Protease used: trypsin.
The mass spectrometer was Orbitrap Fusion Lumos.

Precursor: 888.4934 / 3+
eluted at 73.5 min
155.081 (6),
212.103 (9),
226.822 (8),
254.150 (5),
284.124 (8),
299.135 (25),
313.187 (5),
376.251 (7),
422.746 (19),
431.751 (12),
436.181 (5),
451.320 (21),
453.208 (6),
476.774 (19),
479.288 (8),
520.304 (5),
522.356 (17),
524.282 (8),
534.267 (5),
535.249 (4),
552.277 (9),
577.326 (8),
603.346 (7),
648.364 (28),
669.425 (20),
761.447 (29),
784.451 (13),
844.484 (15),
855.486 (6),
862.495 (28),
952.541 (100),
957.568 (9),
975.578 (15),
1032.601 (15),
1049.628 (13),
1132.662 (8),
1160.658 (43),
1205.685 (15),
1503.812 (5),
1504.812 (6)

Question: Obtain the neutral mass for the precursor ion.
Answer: 2662.458 Da [(m/z − 1.00728) × 3].

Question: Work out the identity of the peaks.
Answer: 155.08 [internal PG]; 212.10 [internal PN]; 254.15 [internal PGV]; 284.12 [internal PAD]; 299.14 [internal PNS]; 376.25 [b1]; 451.32 [y1]; 453.21 [internal PNSPG]; 476.77 [y6^2]; 520.30 [b3]; 522.36 [y2]; 552.28 [internal PNSPGV]; 577.33 [b4]; 603.35 [y9^2]; 648.36 [b5]; 669.43 [y3]; 761.45 [b6]; 784.45 [y4]; 844.48 [b7-H2O]; 855.49 [y5]; 862.50 [b7]; 952.54 [y6]; 957.57 [b8-H2O]; 975.58 [b8]; 1032.60 [b9]; 1132.66 [a10]; 1160.66 [b10]; 1205.69 [y9]; 1503.81 [y12]; 1504.81 [y12 iso1]

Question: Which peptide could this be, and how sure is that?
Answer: [+304.2071]-AGSGALTLGQPNSPGVPADFAK[+304.2071]
Confidence: very strong

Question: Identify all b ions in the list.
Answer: b1, b3, b4, b5, b6, b7, b8, b9 and b10.

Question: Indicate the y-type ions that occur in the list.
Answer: y1, y2, y3, y4, y5, y6, y9 and y12.

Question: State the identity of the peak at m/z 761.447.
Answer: The annotation at m/z 761.447 is b6, which stands for the first 6 residues (AGSGAL), charge 1+.